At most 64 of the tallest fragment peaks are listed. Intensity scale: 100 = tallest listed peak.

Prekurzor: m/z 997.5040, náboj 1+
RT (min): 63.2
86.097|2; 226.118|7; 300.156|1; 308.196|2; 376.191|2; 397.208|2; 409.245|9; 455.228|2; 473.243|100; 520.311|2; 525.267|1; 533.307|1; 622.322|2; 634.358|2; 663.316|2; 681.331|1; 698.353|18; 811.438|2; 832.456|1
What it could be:
1. GEIPQPPLM(ox) (99%)
Calculated monoisotopic mass: 996.4950 Da
Mass error: +1.7 ppm
Intensity explained: 96%
Cleavages seen: 6 of 8
Neutral mass: 996.497 Da
Peak annotations: y(4) at 473.243; y(6) at 698.353; y(4)-64 at 409.245; int PQ at 226.118; b(4) at 397.208; y(6)-64 at 634.358; y(3) at 376.191; y(7) at 811.438; int PPL at 308.196; b(6) at 622.322; imm(L/I) at 86.097; int PQPPL at 533.307; y(6)-17 at 681.331; b(8) at 832.456; b(5) at 525.267; b(3) at 300.156

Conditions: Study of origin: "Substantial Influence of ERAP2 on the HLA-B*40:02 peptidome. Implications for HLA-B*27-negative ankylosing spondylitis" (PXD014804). Sample organism: Homo sapiens. HLA class I peptides immunopurified from 1x10^9 cells with W6/32 antibody, eluted with 1% TFA, 5 kDa filtered; Reprosil C18-Aqua capillary column, 180 min 7-40% acetonitrile gradient, Q Exactive Plus data-dependent MS/MS. Recorded for this sample: strain: HMy2.C1R transfected with HLA-B*40:02; material: B lymphoblastoid cells; extract: HLA class I-bound peptides (W6/32 immunoaffinity, acid elution). Undigested sample; no protease applied. Fragmentation | HCD.